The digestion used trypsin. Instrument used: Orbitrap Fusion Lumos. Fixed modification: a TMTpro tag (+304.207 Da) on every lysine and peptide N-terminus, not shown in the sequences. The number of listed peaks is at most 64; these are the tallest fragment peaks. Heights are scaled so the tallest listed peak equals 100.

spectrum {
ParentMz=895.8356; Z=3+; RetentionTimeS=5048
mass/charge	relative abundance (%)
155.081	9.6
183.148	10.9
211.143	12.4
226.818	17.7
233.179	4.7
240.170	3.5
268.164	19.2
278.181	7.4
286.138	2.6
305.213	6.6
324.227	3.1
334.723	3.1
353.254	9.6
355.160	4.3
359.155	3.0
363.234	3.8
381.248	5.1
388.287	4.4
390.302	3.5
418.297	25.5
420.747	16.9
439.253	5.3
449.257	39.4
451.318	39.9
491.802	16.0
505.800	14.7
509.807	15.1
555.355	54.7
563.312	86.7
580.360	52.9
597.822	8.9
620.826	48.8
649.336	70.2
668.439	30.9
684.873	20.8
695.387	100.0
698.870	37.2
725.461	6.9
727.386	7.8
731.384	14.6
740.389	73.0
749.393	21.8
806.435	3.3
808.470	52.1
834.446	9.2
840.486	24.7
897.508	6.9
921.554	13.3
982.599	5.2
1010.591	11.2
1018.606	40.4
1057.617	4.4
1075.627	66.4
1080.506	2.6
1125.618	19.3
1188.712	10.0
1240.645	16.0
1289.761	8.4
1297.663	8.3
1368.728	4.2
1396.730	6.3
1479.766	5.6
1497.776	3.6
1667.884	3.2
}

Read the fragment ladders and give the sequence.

The precursor at m/z 895.8356 with charge 3+ has a neutral mass of 2684.485 Da.

The y ladder begins at 19.018 (water plus a proton) and is read from the C-terminus:
y1 451.318: +432.300 = K(+304.21)
y2 580.360: +129.042 = E
y3 695.387: +115.027 = D
y4 808.470: +113.083 = L/I
y5 921.554: +113.084 = L/I
y6 1018.606: +97.052 = P
y7 1075.627: +57.021 = G
y8 1188.712: +113.085 = L/I
y9 1289.761: +101.049 = T
What is left from the last y ion to MH+: 1395.73 = residues left unassigned

b ions read from the N-terminal end; the starting point is a proton (1.007):
b1 418.297: +417.290 = L/I with the terminal +304.21
b2 555.355: +137.058 = H
b3 668.439: +113.084 = L/I
b4 725.461: +57.022 = G
b5 840.486: +115.025 = D
b6 897.508: +57.022 = G
b7 1010.591: +113.083 = L/I
b8 1125.618: +115.027 = D
b9 1240.645: +115.027 = a gap consistent with D
b10 1297.663: +57.018 = G
b11 1396.730: +99.067 = V
b12 1497.776: +101.046 = T
b14 1667.884: +170.108 = a gap that could be A + V, or G + L/I

What the steps support is LHLGDGLD<gap 115.027>GVTLGPLLDEK; they leave the rest open. L stands for leucine or isoleucine, which have the same mass.

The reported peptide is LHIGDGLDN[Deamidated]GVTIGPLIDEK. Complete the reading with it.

Gap 115.027 -> N[Deamidated] (115.027)
The whole peptide comes to 2684.488 Da, against 2684.485 measured.

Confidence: 99%
Assigned peaks: 155.08 = internal-GP | 183.15 = internal-PL-CO | 211.14 = internal-PL | 268.16 = internal-IGP | 278.18 = b2++ | 286.14 = internal-IGD | 305.21 = whole tag | 324.23 = internal-PLI | 334.72 = b3++ | 363.23 = b4++ | 381.25 = internal-IGPL | 390.30 = a1 | 418.30 = b1 | 420.75 = b5++ | 439.25 = internal-PLID | 449.26 = b6++ | 451.32 = y1 | 505.80 = b7++ | 509.81 = y6++ | 555.36 = b2 | 563.31 = b8++ | 580.36 = y2 | 620.83 = b9++ | 649.34 = b10++ | 668.44 = b3 | 695.39 = y3 | 698.87 = b11++ | 725.46 = b4 | 740.39 = b12-H2O++ | 749.39 = b12++ | 808.47 = y4 | 834.45 = b14++ | 840.49 = b5 | 897.51 = b6 | 921.55 = y5 | 982.60 = a7 | 1010.59 = b7 | 1018.61 = y6 | 1057.62 = y7-H2O | 1075.63 = y7 | 1125.62 = b8 | 1188.71 = y8 | 1240.65 = b9 | 1289.76 = y9 | 1297.66 = b10 | 1396.73 = b11 | 1479.77 = b12-H2O | 1497.78 = b12 | 1667.88 = b14